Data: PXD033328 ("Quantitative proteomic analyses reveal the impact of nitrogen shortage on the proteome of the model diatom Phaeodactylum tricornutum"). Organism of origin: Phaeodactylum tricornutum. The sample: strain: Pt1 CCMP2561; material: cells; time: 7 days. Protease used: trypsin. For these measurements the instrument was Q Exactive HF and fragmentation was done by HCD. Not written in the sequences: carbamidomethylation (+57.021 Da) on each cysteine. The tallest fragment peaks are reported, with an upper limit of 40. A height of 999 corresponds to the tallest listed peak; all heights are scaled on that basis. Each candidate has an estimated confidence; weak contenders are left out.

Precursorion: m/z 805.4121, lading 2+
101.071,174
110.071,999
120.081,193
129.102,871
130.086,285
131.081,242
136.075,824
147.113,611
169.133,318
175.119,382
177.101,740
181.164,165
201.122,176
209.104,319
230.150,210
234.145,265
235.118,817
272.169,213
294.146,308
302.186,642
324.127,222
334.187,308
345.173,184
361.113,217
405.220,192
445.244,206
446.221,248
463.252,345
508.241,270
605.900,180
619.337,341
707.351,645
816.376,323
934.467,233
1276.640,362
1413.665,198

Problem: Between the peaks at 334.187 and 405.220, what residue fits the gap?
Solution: They sit 71.033 apart, and that matches alanine (A) (residue mass 71.037).

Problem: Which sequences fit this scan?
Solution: VPHADGVDSIGVQTSK [99%]

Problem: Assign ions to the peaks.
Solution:
101.07 → immonium Q
110.07 → immonium H
129.10 → y1-18
130.09 → y1-17
147.11 → y1
169.13 → a2
201.12 → internal SI
209.10 → internal HA
234.15 → y2
235.12 → internal PH
324.13 → internal HAD
334.19 → b3
405.22 → b4
445.24 → y4-18
446.22 → y4-17
463.25 → y4
619.34 → y6
707.35 → y14(2+)
934.47 → y9
1276.64 → y13

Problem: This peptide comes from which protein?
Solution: Heat shock protein Hsp70 (HSP70F, B7GE61), residues 94 to 109.

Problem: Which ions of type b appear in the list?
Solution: b3 and b4.